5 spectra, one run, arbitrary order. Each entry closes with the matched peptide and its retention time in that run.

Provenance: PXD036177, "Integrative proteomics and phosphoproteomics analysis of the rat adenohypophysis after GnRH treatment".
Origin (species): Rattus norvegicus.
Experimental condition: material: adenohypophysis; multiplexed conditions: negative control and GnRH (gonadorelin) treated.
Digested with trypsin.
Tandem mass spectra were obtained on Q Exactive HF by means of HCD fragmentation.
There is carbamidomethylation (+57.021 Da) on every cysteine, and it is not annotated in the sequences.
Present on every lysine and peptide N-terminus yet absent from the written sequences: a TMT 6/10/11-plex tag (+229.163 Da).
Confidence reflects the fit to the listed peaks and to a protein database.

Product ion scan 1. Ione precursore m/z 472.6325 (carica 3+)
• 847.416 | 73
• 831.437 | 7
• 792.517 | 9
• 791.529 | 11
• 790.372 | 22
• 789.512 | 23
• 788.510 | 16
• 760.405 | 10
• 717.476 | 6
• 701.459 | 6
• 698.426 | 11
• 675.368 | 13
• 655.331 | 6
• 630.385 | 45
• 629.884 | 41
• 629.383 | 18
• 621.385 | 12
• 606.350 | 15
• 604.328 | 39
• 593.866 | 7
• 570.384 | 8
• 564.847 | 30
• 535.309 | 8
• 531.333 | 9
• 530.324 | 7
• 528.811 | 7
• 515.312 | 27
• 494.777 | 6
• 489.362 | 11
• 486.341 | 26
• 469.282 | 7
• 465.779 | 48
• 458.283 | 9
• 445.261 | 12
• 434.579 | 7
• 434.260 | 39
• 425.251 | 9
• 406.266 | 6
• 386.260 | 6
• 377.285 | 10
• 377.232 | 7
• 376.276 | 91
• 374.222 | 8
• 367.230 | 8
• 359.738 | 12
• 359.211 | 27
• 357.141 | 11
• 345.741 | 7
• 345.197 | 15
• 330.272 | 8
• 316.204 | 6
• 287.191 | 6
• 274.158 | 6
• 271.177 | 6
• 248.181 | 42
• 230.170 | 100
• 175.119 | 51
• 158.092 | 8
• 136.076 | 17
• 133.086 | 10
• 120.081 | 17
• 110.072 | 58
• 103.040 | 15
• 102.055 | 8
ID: MKPDVVLR
How sure: highly likely
Other contenders: nothing close
Ions assigned: 175.12: y1 | 486.34: y4 | 698.43: y6 | 359.74: b2^2+ | 465.78: b4^2+ | 515.31: b5^2+ | 564.85: b6^2+ | 621.39: b7^2+ | 158.09: y1-17 | 271.18: y2-17 | 230.17: intact tag
Elution time: 30.9 minutes

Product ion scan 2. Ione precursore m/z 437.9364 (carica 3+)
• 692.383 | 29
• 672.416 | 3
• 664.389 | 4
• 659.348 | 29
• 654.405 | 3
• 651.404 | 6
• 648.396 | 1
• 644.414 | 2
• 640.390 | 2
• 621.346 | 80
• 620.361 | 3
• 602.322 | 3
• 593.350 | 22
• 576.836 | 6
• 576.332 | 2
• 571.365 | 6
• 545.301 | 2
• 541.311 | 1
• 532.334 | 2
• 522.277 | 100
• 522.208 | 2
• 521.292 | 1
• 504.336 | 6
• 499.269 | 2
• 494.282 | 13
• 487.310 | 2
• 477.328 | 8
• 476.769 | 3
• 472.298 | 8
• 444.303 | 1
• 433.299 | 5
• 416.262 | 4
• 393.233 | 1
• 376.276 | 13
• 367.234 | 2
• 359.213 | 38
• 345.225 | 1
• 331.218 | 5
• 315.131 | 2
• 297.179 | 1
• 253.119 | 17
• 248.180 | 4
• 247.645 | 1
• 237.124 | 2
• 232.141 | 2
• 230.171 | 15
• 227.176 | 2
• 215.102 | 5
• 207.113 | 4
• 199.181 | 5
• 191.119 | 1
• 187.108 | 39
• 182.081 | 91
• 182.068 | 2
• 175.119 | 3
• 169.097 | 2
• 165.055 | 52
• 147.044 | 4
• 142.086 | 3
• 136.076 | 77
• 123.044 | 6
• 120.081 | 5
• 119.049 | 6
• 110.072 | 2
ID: EIVTYTK
How sure: almost certain
Other contenders: nothing close
Ions assigned: 376.28: y1 | 477.33: y2 | 640.39: y3 | 359.21: b1 | 472.30: b2 | 571.37: b3 | 672.42: b4 | 654.41: b4-18 | 331.22: a1 | 444.30: a2 | 136.08: immonium Y | 230.17: intact tag
Elution time: 30.8 minutes

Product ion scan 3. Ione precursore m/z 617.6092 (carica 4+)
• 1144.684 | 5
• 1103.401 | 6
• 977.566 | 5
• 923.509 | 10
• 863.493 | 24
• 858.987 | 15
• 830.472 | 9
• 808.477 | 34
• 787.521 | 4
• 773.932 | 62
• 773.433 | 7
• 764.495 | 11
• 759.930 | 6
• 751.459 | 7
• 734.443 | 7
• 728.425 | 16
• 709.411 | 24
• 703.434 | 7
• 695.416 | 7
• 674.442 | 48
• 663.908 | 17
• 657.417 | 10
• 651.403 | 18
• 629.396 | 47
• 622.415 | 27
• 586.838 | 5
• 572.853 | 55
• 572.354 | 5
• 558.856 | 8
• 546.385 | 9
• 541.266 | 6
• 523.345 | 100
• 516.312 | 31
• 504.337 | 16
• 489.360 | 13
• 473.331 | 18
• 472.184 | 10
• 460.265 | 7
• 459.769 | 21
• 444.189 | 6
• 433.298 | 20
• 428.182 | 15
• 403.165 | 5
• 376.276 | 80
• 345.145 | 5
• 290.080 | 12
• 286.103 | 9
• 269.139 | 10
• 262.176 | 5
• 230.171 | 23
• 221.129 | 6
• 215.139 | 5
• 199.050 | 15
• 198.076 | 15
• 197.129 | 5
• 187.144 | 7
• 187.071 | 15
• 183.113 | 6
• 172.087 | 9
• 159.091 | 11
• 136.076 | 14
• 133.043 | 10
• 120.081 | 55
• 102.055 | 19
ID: TKDDIIICEIGEVFK
How sure: almost certain
Other contenders: nothing close
Ions assigned: 376.28: y1 | 523.35: y2 | 262.18: y2^2+ | 622.42: y3 | 751.46: y4 | 808.48: y5 | 459.77: b4^2+ | 516.31: b5^2+ | 572.85: b6^2+ | 629.40: b7^2+ | 709.41: b8^2+ | 773.93: b9^2+ | 830.47: b10^2+ | 858.99: b11^2+ | 923.51: b12^2+ | 187.07: internal GE | 290.08: internal CE | 403.17: internal ICE | 102.06: immonium E | 120.08: immonium F | 133.04: immonium C(cam) | 230.17: intact tag
Elution time: 51.4 minutes

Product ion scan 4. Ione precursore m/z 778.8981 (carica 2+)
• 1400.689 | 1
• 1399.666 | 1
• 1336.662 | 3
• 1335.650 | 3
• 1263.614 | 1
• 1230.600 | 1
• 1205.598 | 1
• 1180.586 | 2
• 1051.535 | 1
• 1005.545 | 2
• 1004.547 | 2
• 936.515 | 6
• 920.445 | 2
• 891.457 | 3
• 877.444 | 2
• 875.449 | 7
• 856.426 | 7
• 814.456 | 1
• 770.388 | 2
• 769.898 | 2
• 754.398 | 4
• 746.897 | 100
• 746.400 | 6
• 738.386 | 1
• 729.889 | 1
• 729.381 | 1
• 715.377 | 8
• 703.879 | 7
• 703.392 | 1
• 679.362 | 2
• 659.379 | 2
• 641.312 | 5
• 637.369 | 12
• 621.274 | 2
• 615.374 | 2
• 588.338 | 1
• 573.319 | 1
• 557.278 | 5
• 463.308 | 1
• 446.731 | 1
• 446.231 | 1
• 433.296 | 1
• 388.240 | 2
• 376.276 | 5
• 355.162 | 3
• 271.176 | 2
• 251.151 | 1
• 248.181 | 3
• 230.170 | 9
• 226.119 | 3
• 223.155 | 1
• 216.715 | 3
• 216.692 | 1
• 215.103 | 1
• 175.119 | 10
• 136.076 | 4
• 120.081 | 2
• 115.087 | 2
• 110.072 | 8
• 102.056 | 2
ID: M(+15.99)EDALDSYVIR
How sure: almost certain
Other contenders: nothing close
Ions assigned: 175.12: y1 | 637.37: y5 | 936.52: y8 | 1051.54: y9 | 1180.59: y10 | 621.27: b3 | 271.18: y2-17 | 557.28: b3-64 | 856.43: b6-64 | 1205.60: b9-64 | 746.90: precursor-64^2+ | 769.90: precursor-18^2+ | 770.39: precursor-17^2+ | 102.06: immonium E | 136.08: immonium Y | 230.17: intact tag
Probable second peptide in the scan: MNLASEPQEVLHIGSAHNR, charge 3, m/z 778.08; its peaks: 588.34: b3 | 641.31: y6 | 659.38: b4 | 754.40: y7 | 875.45: b6 | 891.46: y8
Elution time: 38.7 minutes

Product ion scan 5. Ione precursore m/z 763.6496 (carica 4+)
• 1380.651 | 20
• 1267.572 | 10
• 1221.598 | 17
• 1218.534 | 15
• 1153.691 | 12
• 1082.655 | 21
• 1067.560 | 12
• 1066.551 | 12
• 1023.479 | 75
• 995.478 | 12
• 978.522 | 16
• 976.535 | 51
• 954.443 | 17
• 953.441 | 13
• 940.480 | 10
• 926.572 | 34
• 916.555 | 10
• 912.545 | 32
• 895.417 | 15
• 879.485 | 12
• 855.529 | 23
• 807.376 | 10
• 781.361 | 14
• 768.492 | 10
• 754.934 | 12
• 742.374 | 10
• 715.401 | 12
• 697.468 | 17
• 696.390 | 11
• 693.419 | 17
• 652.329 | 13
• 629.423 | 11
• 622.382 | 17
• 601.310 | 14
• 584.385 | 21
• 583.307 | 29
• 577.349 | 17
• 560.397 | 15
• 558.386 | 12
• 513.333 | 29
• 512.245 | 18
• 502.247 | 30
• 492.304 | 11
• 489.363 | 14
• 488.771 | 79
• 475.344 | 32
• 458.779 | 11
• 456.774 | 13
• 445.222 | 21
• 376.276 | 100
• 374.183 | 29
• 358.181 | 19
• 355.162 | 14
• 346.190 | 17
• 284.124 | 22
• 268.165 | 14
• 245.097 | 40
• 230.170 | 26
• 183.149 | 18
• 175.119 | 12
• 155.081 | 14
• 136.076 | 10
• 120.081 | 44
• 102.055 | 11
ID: VYCENQPM(+15.99)LPIGLSDIPGEAM(+15.99)VK
How sure: almost certain
Other contenders: nothing close
Ions assigned: 376.28: y1 | 475.34: y2 | 622.38: y3 | 693.42: y4 | 879.49: y6 | 976.54: y7 | 488.77: y7^2+ | 492.30: b2 | 652.33: b3 | 895.42: b5 | 1023.48: b6 | 1267.57: b8 | 1380.65: b9 | 558.39: y3-64 | 629.42: y4-64 | 456.77: y7-64^2+ | 995.48: a6 | 268.17: internal PIG | 284.12: internal PGE | 355.16: internal PGEA | 358.18: internal PM(+15.99)L | 583.31: internal PIGLSD | 102.06: immonium E | 136.08: immonium Y | 230.17: intact tag
Elution time: 49.0 minutes